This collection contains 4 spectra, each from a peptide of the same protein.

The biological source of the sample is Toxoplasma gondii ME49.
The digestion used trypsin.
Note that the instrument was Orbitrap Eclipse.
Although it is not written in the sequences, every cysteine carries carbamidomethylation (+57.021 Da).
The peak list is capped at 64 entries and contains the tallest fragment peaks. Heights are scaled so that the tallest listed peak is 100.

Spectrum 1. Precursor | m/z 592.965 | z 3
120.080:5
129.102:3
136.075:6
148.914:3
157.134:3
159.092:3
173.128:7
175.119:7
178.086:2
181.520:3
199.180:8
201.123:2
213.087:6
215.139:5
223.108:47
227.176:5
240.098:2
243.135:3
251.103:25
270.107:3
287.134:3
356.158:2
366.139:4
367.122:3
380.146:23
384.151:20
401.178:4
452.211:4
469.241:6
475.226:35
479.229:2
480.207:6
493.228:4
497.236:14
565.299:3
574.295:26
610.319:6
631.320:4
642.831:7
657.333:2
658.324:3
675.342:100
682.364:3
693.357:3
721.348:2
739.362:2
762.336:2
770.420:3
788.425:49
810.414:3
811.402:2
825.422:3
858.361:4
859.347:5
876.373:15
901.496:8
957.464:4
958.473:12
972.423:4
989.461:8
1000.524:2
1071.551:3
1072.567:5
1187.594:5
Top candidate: SYELPDGNIITVGNER [99%]
Fragment assignments: immonium Y at 136.075, int. TV-CO at 173.128, y1 at 175.119, int. II-CO at 199.180, int. TV at 201.123, int. PD at 213.087, int. IT at 215.139, a2 at 223.108, int. II at 227.176, int. EL at 243.135, b2 at 251.103, int. PDG at 270.107, y2-NH3 at 287.134, b3 at 380.146, int. PDGN at 384.151, y3-NH3 at 401.178, y4 at 475.226, b4 at 493.228, int. PDGNI at 497.236, y5 at 574.295, int. PDGNII at 610.319, y12²⁺ at 642.831, y6-H2O at 657.333, y6 at 675.342, b7 at 762.336, y7-H2O at 770.420, y7 at 788.425, b8-H2O at 858.361, b8-NH3 at 859.347, b8 at 876.373, b9-NH3 at 972.423, b9 at 989.461, y10 at 1072.567, y11 at 1187.594

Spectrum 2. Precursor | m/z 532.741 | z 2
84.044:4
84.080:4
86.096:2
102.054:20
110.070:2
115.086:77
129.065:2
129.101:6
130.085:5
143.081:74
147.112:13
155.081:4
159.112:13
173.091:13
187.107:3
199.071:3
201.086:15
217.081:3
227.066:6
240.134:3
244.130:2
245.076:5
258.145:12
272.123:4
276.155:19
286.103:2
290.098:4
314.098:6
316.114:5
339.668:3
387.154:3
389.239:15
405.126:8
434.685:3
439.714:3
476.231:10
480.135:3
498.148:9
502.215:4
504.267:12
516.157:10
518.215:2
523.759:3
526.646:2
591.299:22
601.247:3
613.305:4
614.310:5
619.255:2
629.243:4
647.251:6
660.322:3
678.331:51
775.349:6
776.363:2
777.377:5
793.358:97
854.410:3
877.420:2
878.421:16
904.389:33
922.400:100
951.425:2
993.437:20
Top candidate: AAEDSSDIEK [99%]
Fragment assignments: immonium E-H2O at 84.044, immonium K-NH3 at 84.080, immonium L/I at 86.096, immonium E at 102.054, a2 at 115.086, y1-H2O at 129.101, y1-NH3 at 130.085, b2 at 143.081, y1 at 147.112, int. AE-CO at 173.091, int. AE at 201.086, int. ED-CO at 217.081, int. ED-H2O at 227.066, a3 at 244.130, int. ED at 245.076, y2-H2O at 258.145, b3 at 272.123, y2 at 276.155, int. DSS at 290.098, int. AED at 316.114, y6²⁺ at 339.668, b4 at 387.154, y3 at 389.239, int. DSSD at 405.126, y4 at 504.267, y5 at 591.299, y6-H2O at 660.322, y6 at 678.331, y7-H2O at 775.349, y7 at 793.358, y8-H2O at 904.389, y8 at 922.400, y9 at 993.437

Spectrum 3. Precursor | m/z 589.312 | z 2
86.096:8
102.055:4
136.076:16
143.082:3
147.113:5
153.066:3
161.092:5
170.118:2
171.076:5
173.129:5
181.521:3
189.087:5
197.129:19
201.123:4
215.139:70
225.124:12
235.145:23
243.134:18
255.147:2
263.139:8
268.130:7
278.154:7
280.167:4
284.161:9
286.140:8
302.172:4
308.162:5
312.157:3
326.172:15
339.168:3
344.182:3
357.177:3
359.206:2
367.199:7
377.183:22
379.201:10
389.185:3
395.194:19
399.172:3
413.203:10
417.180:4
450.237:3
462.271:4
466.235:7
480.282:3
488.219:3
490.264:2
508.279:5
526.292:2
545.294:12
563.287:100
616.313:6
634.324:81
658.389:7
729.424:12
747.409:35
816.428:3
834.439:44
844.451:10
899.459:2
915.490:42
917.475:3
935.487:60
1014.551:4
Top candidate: ELTSLAPSTMK [99%]
Fragment assignments: immonium L/I at 86.096, a1 at 102.055, y1 at 147.113, int. TS-CO at 161.092, int. TS-H2O at 171.076, int. SL-CO at 173.129, int. TS at 189.087, int. SL at 201.123, a2 at 215.139, b2-H2O at 225.124, b2 at 243.134, int. PST-H2O at 268.130, y2 at 278.154, int. LTS-H2O at 284.161, int. PST at 286.140, int. LTS at 302.172, b3-H2O at 326.172, b3 at 344.182, int. APST at 357.177, y3 at 379.201, b4-H2O at 413.203, int. PSTM at 417.180, y4 at 466.235, b5-H2O at 526.292, y5 at 563.287, y6-H2O at 616.313, y6 at 634.324, y7 at 747.409, y8-H2O at 816.428, y8 at 834.439, y9-H2O at 917.475, y9 at 935.487
Apparently also in the isolation window: YVADALSVSPR [z=2] - b2 at 263.139, y3 at 359.206, y6 at 658.389, y7 at 729.424, y8 at 844.451, y9 at 915.490

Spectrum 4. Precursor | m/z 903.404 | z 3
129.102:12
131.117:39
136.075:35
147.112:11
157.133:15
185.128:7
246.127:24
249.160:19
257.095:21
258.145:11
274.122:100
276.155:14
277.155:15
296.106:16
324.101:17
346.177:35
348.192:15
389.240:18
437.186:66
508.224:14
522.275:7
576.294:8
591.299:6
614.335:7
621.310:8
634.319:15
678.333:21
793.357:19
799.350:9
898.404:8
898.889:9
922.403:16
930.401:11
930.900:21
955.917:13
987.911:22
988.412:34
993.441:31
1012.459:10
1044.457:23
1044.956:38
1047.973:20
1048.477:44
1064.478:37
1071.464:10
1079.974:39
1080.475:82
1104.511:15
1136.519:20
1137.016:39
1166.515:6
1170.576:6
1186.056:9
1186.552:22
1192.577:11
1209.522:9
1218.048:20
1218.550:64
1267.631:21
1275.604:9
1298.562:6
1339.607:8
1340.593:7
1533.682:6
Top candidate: LCYIALDFDEEM(ox)KAAEDSSDIEK [99%]
Fragment assignments: y1-H2O at 129.102, immonium Y at 136.075, y1 at 147.112, int. IA-CO at 157.133, int. IA at 185.128, a2 at 246.127, int. YI-CO at 249.160, y2-H2O at 258.145, b2 at 274.122, y2 at 276.155, int. YI at 277.155, int. CY-CO at 296.106, int. CY at 324.101, int. YIA at 348.192, y3 at 389.240, b3 at 437.186, int. CYIA at 508.224, y5 at 591.299, b5 at 621.310, y6 at 678.333, y7 at 793.357, y14²⁺ at 799.350, y16-CH4SO²⁺ at 898.404, y8 at 922.403, y16²⁺ at 930.401, y16²⁺ M+1 at 930.900, y17-CH4SO²⁺ at 955.917, y17²⁺ at 987.911, y17²⁺ M+1 at 988.412, y9 at 993.441, y18-CH4SO²⁺ at 1012.459, y18²⁺ at 1044.457, y18²⁺ M+1 at 1044.956, y19-CH4SO²⁺ at 1047.973, y19-CH4SO²⁺ M+1 at 1048.477, y10 at 1064.478, y19-NH3²⁺ at 1071.464, y19²⁺ at 1079.974, y19²⁺ M+1 at 1080.475, y20-CH4SO²⁺ at 1104.511, y20²⁺ at 1136.519, y20²⁺ M+1 at 1137.016, y21-CH4SO²⁺ at 1186.056, y21-CH4SO²⁺ M+1 at 1186.552, y11 at 1192.577, y21-NH3²⁺ at 1209.522, y21²⁺ at 1218.048, y12-CH4SO at 1275.604, y12 at 1339.607

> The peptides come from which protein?
Actin (ACT1, P53476).

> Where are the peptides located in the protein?
LCYIALDFDEEMKAAEDSSDIEK (217-239), AAEDSSDIEK (230-239), SYELPDGNIITVGNER (240-255), ELTSLAPSTMK (317-327).

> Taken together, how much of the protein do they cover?
Of the 376 residues in the protein, the peptides cover 50, or 13%.